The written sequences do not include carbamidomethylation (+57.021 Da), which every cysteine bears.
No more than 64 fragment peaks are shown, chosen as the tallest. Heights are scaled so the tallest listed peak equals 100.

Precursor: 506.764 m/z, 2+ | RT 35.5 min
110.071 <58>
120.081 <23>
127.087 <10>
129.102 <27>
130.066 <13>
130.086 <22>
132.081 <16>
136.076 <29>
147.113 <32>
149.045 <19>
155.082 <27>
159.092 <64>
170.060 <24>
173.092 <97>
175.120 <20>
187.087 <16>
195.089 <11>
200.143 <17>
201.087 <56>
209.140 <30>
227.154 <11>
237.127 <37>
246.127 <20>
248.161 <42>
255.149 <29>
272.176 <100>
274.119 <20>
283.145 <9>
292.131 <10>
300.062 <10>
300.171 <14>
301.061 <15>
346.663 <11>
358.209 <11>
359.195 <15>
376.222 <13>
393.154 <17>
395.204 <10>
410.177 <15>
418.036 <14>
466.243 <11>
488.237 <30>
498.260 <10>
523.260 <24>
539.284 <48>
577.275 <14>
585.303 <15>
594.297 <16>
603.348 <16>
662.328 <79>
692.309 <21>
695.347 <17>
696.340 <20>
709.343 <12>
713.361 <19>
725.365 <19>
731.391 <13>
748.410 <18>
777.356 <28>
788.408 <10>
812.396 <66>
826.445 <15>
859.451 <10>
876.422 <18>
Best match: WIQSGHIAT
How sure: 99%
Theoretical neutral mass: 1011.5138 Da
Cleavages seen: 4 of 8
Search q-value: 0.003
Protein: Filaggrin (FLG, P20930)
Protein positions: 227-235
Precursor neutral mass: 1011.513 Da
Peptide ends: one end was not made by the enzyme
Marked peaks: imm(H) = 110.07; imm(W) = 159.09; y_2-H2O+ = 173.09; a_2+ = 272.18; b_2+ = 300.17; b_6-NH3++ = 346.66; internal-SGHI = 395.20; internal-QSGH = 410.18; y_6+ = 585.30; b_6-NH3+ = 692.31; y_7-H2O+ = 695.35; y_7-NH3+ = 696.34; b_6+ = 709.34; y_7+ = 713.36; y_8+ = 826.45

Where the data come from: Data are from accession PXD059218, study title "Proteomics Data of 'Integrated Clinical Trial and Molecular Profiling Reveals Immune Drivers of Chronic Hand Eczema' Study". Species: Homo sapiens. Recorded for this sample: material: skin. The protease used was trypsin. Instrument: Orbitrap Exploris 480 (fragmentation by HCD).